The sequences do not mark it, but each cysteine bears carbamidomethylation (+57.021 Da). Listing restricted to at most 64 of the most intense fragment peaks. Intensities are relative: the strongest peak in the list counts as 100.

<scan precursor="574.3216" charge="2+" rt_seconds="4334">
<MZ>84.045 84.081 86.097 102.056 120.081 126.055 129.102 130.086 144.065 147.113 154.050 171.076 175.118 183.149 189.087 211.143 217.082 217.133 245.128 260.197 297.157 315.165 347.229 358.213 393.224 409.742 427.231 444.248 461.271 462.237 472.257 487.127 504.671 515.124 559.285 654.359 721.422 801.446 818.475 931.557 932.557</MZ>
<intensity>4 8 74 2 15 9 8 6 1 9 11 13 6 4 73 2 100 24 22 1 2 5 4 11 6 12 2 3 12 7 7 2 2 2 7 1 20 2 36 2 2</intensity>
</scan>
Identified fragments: 84.045 (immonium E-H2O), 84.081 (immonium K-NH3), 86.097 (immonium L/I), 102.056 (immonium E), 120.081 (immonium F), 129.102 (y1-H2O+), 130.086 (y1-NH3+), 147.113 (y1+), 183.149 (int. LP-CO), 189.087 (a2+), 211.143 (int. LP), 217.082 (b2+), 217.133 (int. PF-CO), 245.128 (int. PF), 260.197 (y2+), 297.157 (int. LNS-H2O), 315.165 (int. LNS), 347.229 (y3+), 358.213 (int. LPF), 409.742 (y7++), 444.248 (y4-NH3+), 461.271 (y4+), 462.237 (int. FLNS), 472.257 (int. PFLN), 559.285 (int. PFLNS), 721.422 (y6+), 801.446 (y7-NH3+), 818.475 (y7+), 931.557 (y8+), 932.557 (y8+ isotope)
First choice: SELPFLNSLK 0.99
Mods: none | Molecular formula: C53H86N12O16 | Calculated mass: 1146.6285 Da | Error: +0.2 ppm | Residues whose order the peaks leave open: S1-E2, F5-L6

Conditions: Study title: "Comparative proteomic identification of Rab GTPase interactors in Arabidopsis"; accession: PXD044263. The analysed material came from Arabidopsis thaliana. Recorded for this sample: strain: Col-0; material: roots; treatment: naphthyl acetic acid; dose: 5 µM; time: 3 days after treatment (17 days growth); medium: 0.3x Murashige and Skoog, 1% sucrose, liquid; extract: anti-GFP co-immunoprecipitation of crosslinked microsomes. The enzyme used for digestion was trypsin. The instrument in this experiment was Q Exactive.